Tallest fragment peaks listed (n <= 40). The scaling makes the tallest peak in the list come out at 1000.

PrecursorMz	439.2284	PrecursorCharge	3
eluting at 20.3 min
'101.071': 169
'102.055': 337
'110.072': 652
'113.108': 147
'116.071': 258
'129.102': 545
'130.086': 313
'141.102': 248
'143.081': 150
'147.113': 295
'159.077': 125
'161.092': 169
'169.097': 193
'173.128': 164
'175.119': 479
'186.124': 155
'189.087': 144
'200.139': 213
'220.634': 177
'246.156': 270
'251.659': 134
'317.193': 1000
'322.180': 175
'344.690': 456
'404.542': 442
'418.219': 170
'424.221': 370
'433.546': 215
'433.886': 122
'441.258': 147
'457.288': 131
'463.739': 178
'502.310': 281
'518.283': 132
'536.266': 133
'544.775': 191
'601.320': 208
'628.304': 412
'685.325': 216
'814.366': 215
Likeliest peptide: NLREDGEK[Carbamidomethyl]AAR
Assignment confidence: 0.90
Could also be: none
PTMs: carbamidomethylation on K8 | Formula: C52H90N20O20 | Calculated monoisotopic mass: 1314.6640 Da | Precursor mass error: -0.5 ppm | Matched intensity: 45% | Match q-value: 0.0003 | Order not shown by the fragments: R3-D5
Fragment ions: y3 = 317.193 | y1 = 175.119 | y6++ = 344.690 | b5 = 628.304 | E immonium = 102.055 | y4 = 502.310 | y2 = 246.156 | b6 = 685.325 | b7 = 814.366 | a2 = 200.139 | y10++ = 601.320 | y9++ = 544.775 | internal AA = 143.081 | y4++ = 251.659 | y9-NH3++ = 536.266

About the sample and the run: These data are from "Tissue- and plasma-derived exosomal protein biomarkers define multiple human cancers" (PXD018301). Species listed for the study: Homo sapiens and Mus musculus. Proteins were cut into peptides with trypsin. MS2 fragmentation method: HCD.